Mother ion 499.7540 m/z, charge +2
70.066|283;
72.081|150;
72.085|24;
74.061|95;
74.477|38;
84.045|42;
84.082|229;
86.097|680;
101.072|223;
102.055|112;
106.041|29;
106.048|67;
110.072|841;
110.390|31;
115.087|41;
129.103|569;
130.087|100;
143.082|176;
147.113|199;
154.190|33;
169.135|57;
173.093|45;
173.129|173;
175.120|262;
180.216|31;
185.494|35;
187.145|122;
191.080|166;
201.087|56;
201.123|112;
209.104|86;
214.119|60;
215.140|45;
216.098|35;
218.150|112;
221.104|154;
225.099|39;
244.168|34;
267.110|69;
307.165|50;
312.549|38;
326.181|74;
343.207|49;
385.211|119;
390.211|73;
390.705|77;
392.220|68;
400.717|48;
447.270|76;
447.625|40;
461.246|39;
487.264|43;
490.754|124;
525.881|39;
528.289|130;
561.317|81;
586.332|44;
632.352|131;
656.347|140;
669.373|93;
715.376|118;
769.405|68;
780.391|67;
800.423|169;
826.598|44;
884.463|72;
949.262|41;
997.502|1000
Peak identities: y1 = 175.12 | y3 = 343.21 | y6 = 528.29 | y7 = 656.35 | b2 = 143.08 | b3 = 214.12 | y3-NH3 = 326.18 | a2 = 115.09 | p-H2O++ = 490.75 | immonium P = 70.07 | immonium E-H2O = 84.05 | immonium Q = 101.07 | immonium E = 102.06
Assignment: AAAEQGGAPAR
Confidence in the match: 0.99
Not ruled out: none found
Backbone bonds with an ion: 6 of 10 | Protein: Coproporphyrin III ferrochelatase (hemH, A0ABY3YYA2) | Residues: 342-352 | Measured neutral mass: 997.493 Da | Order not shown by the fragments: G6-A8, P9-A10

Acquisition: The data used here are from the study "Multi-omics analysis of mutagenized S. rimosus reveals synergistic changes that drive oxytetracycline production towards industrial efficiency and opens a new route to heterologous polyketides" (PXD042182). The sample comes from Streptomyces rimosus subsp. rimosus. Experimental condition: material: cells. Enzymatic digestion was performed using trypsin. The mass spectrometer used for acquisition was Q Exactive HF. Fragments with a clear isotope pattern were recalculated as singly charged ions.